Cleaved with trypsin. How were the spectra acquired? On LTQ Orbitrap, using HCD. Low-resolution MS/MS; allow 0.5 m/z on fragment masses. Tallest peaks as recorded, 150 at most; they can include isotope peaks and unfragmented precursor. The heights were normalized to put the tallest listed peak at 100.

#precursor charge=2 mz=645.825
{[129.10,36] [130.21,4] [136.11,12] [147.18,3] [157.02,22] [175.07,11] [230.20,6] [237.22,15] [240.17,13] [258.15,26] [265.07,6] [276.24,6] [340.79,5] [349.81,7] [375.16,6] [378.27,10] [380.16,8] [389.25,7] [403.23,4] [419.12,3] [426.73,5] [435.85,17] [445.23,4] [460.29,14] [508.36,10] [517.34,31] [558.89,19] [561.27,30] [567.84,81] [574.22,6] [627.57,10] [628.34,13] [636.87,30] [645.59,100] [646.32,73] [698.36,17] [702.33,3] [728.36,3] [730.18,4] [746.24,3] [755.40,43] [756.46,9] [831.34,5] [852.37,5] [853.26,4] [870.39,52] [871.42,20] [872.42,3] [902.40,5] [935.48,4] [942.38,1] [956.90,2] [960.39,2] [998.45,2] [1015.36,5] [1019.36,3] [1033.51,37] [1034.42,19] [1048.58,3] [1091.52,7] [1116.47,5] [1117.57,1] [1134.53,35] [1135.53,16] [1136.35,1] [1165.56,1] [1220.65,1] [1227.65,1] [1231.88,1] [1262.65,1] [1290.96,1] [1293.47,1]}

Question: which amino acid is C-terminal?
Lysine, written K.

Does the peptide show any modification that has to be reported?
Yes. On the peptide: acetylation on the N-terminus.

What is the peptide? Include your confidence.
[Acetyl]-LSSEDKEAIEK (confidence 85%)

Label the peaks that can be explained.
129.10 y1-H2O, 147.18 y1, 258.15 y2-H2O, 276.24 y2, 389.25 y3, 460.29 y4, 508.36 b9++, 574.22 b5, 636.87 precursor-H2O++, 702.33 b6, 831.34 b7, 902.40 b8, 998.45 b9-NH3, 1015.36 b9, 1048.58 y9, 1116.47 a10

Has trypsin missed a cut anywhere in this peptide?
Missed sites: 1, after K6.

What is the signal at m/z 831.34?
The ion at m/z 831.34 is b7, corresponding to the first 7 residues (LSSEDKE), charge 1+.

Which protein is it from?
Endoplasmic reticulum chaperone BIP (hspa5, Q7SZD3), residues 584 to 594.